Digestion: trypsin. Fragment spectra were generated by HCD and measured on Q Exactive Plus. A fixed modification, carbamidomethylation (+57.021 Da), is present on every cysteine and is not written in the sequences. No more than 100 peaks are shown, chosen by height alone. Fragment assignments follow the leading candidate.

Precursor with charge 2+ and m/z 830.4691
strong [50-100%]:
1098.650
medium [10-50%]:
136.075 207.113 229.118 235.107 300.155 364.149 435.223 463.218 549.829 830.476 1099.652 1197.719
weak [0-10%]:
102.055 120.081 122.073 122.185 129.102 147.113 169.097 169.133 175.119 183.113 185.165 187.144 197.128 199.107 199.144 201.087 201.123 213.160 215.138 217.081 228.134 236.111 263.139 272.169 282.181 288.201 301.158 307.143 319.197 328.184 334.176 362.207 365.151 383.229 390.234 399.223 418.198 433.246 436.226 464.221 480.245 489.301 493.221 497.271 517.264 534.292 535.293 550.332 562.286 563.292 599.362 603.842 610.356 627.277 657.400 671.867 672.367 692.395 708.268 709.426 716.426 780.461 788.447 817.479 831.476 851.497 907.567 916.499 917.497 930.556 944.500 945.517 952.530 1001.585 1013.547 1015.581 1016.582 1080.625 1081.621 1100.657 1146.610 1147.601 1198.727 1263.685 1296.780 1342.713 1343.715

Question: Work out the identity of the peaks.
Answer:
mz,ion
147.113,y1 +K
319.197,y3 +AT
390.234,y4 +A
489.301,y5 +V
716.426,y7 +NL
817.479,y8 +T
930.556,y9 +L
1098.650,y11 +PA
549.829,y11^2
1197.719,y12 +V
599.362,y12^2
1296.780,y13 +V
235.107,b2 +YA
364.149,b3 +E
463.218,b4 +V
562.286,b5 +V
944.500,b9
129.102,y1-H2O
207.113,a2
435.223,a4
534.292,a5
169.097,int(PA)
169.133,int(VP-CO)
185.165,int(LV-CO)
187.144,int(LT-CO)
197.128,int(VP)
199.144,int(VV)
201.087,int(AE)
201.123,int(EV-CO)
213.160,int(LV)
215.138,int(LT)
228.134,int(NL)
229.118,int(EV)
282.181,int(PAL)
300.155,int(AEV)
328.184,int(EVV)
383.229,int(PALT)
399.223,int(AEVV)
497.271,int(PALTN)
610.356,int(PALTNL)
102.055,immonium E
136.075,immonium Y
236.111,b2 isotope
301.158,int(AEV) isotope
365.151,b3 isotope
436.226,a4 isotope
464.221,b4 isotope
535.293,a5 isotope
550.332,y11^2 isotope
563.292,b5 isotope
1099.652,y11 isotope
1100.657,y11 2nd isotope
1198.727,y12 isotope

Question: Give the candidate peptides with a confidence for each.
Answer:
#1 YAEVVPALTNLVAATK, very strong

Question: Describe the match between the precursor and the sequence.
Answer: The calculated value is m/z 830.4694, and the resulting error is -0.4 ppm.

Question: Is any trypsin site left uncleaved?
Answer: None were missed.